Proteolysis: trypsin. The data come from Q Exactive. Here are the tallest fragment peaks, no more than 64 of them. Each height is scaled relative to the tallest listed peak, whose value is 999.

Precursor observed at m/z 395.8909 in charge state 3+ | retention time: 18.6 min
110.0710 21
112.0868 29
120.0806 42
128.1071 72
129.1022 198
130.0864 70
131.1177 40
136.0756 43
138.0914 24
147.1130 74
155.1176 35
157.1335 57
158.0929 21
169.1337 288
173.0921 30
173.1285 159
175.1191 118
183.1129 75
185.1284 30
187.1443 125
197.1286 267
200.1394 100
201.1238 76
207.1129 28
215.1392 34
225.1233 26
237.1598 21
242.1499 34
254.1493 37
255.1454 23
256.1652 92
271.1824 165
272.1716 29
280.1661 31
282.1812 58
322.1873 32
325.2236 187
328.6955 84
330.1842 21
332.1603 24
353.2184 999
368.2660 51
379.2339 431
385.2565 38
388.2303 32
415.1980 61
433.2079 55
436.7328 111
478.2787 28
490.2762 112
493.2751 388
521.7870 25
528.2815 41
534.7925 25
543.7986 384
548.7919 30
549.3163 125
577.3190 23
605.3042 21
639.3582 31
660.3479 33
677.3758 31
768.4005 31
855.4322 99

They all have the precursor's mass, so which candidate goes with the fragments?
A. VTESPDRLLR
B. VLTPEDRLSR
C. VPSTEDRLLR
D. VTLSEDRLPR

Option D.

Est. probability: 99%
Ion assignments: 112.09: Imm-R-NH3, 158.09: y(1)-NH3, 173.13: a(2), 175.12: y(1), 183.11: b(2)-H2O, 201.12: b(2), 255.15: y(2)-NH3, 271.18: y(4)(2+), 272.17: y(2), 328.70: y(5)(2+), 385.26: y(3), 436.73: y(7)(2+), 493.28: y(8)(2+), 534.79: y(9)-H2O(2+), 543.80: y(9)(2+), 639.36: y(5)-NH3, 768.40: y(6)-NH3, 855.43: y(7)-NH3